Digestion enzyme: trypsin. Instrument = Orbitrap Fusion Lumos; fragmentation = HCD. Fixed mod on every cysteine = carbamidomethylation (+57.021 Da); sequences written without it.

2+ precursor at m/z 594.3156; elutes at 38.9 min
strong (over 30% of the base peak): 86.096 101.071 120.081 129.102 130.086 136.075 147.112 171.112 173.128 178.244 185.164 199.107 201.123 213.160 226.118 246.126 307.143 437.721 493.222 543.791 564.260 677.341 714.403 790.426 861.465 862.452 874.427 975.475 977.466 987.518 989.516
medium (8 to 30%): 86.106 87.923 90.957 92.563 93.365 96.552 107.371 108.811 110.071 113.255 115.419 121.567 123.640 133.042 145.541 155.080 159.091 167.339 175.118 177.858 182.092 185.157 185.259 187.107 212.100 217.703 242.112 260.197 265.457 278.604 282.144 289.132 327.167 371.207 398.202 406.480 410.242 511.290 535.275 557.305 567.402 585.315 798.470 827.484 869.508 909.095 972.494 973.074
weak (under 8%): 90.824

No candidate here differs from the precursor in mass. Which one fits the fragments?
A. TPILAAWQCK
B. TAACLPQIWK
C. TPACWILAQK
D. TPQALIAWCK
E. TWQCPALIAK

D.

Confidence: 99%
Assignments: y1 (147.112) | y2 (307.143) | y3 (493.222) | y4 (564.260) | y5 (677.341) | y6 (790.426) | y7 (861.465) | y8 (989.516) | y9 2+ (543.791) | b2 (199.107) | b3 (327.167) | b4 (398.202) | b5 (511.290) | y1-H2O (129.102) | y1-NH3 (130.086) | y2-H2O (289.132) | y8-NH3 (972.494) | y9-NH3 2+ (535.275) | a2 (171.112) | p-H2O 2+ (585.315) | internal IAW (371.207) | internal PQAL (410.242) | imm. L/I (86.096) | imm. Q (101.071) | imm. C(cam) (133.042) | imm. W (159.091)